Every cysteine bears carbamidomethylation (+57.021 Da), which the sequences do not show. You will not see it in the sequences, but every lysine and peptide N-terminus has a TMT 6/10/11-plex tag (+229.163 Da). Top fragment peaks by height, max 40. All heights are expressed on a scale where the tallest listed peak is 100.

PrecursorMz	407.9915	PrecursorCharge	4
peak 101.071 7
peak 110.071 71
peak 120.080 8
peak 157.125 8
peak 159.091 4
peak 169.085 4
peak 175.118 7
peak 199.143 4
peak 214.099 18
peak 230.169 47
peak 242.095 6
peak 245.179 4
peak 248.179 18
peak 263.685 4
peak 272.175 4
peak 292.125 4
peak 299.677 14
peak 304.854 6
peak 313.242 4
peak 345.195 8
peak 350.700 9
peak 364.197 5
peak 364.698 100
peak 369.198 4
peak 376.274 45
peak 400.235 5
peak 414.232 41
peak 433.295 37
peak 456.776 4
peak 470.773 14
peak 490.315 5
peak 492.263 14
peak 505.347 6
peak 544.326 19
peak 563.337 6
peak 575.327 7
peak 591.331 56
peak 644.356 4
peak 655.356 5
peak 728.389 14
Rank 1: DFVHVIQQGK, probability 0.99
PTMs: only the fixed ones | Precursor mass error: -5.1 ppm | Bonds covered: 8 of 9 | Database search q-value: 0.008 | Neutral mass: 1627.937 Da | Termini: one end was not made by the enzyme | Order not shown by the fragments: none
Assignments: b(4)++ (364.70), imm. H (110.07), b(3) (591.33), cleaved tag (230.17), y(1) (376.27), b(5)++ (414.23), y(2) (433.30), y(3)-NH3 (544.33), b(2) (492.26), b(4) (728.39), b(6)++ (470.77), b(1) (345.20), imm. F (120.08), imm. Q (101.07), a(3) (563.34)

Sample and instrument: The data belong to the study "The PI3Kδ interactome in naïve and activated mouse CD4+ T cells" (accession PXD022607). The analysed material came from Mus musculus. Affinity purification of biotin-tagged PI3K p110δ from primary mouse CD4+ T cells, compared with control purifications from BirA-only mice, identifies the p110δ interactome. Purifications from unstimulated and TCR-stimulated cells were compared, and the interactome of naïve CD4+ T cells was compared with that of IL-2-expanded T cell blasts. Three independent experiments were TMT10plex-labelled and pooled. Conditions of this sample: material: CD4+ T cell blasts; extract: streptavidin affinity purification; mixed: p110δ-AviTag vs control pull-down, unstimulated vs TCR-stimulated. The digest was prepared with trypsin. Acquisition details: instrument Q Exactive Plus, fragmentation HCD.